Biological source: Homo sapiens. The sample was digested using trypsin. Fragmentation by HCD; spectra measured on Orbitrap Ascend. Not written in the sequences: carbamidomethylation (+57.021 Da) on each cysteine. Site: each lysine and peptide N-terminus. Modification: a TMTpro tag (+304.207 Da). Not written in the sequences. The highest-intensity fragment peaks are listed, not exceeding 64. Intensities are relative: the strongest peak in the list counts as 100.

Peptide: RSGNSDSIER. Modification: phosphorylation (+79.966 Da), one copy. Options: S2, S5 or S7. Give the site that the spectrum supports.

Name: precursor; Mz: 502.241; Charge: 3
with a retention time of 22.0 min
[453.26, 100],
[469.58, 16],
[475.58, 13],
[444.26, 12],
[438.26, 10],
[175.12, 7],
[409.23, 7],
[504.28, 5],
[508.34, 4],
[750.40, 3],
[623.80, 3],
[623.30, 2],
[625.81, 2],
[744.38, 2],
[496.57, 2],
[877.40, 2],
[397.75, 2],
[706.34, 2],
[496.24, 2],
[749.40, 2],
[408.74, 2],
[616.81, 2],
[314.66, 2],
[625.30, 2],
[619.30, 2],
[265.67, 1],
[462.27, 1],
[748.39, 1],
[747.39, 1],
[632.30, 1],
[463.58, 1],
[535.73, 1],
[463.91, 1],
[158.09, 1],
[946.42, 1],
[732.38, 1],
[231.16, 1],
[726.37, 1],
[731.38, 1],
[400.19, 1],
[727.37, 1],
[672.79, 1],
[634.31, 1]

Ion evidence (b2++ at 314.66, y6 at 706.34 and y8 at 877.40) fits S2, not S5. y4 at 504.28, y6 at 706.34 and y8 at 877.40 will fit S2 but will not fit S7. The modification resides on S2; written in full, RS(ph)GNSDSIER.

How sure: near certain, 99%
Fragment ions: {"175.12": "y1", "504.28": "y4", "619.30": "y5", "706.34": "y6", "877.40": "y8", "231.16": "b1++", "314.66": "b2++", "400.19": "b4++", "158.09": "y1-NH3", "946.42": "y9-H3PO4", "265.67": "b2-H3PO4++", "535.73": "b7-H2O++", "616.81": "b9-H3PO4++", "469.58": "parent-H3PO4+++", "496.24": "parent-H2O+++", "496.57": "parent-NH3+++"}